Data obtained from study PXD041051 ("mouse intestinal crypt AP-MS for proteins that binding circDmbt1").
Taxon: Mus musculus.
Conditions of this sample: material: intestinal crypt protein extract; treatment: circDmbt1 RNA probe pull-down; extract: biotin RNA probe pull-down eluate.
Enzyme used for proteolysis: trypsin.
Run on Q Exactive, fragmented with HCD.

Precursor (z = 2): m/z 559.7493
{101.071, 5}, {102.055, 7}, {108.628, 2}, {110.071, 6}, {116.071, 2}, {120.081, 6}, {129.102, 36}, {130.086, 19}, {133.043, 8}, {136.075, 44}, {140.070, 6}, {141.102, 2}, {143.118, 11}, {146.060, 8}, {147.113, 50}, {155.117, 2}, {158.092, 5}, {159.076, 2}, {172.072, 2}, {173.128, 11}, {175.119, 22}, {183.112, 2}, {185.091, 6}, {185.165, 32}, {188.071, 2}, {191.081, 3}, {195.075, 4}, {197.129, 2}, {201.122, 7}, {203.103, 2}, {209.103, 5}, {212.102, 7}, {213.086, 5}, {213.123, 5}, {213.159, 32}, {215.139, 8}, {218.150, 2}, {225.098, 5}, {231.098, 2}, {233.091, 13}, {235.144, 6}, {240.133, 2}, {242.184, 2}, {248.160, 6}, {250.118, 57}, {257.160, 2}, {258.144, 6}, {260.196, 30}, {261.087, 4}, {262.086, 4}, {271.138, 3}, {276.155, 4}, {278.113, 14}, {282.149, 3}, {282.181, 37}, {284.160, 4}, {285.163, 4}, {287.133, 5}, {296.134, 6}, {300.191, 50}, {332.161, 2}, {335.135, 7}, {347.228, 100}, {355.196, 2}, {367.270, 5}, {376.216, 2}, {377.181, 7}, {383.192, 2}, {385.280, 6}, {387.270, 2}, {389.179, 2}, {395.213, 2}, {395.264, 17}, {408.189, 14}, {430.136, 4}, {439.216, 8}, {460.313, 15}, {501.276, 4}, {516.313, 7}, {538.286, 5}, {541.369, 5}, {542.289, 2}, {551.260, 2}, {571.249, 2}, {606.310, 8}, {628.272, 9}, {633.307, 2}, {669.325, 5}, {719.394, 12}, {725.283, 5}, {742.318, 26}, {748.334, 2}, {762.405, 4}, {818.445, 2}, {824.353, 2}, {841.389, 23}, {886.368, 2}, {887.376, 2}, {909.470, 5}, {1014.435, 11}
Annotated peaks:
m/z 250.118: a2
m/z 147.113: y1
m/z 136.075: immonium Y
m/z 129.102: y1-H2O
m/z 742.318: y6
m/z 841.389: y7
m/z 130.086: y1-NH3
m/z 278.113: b2
m/z 408.189: y3
m/z 628.272: y5
m/z 133.043: immonium C(cam)
m/z 335.135: int(NGY)
m/z 377.181: b3
m/z 248.160: y2
m/z 261.087: b2-NH3
m/z 271.138: int(VNG)
m/z 571.249: y4
m/z 824.353: y7-NH3
First choice: NYVNGYC(cam)TK
Match probability: 99%
Modified residues: carbamidomethylation on C7; Theoretical neutral mass: 1117.4862 Da; Bonds covered: 7 of 8; Organism: Mus musculus; Neutral mass: 1117.484 Da; Stretches of unproven order: N1-Y2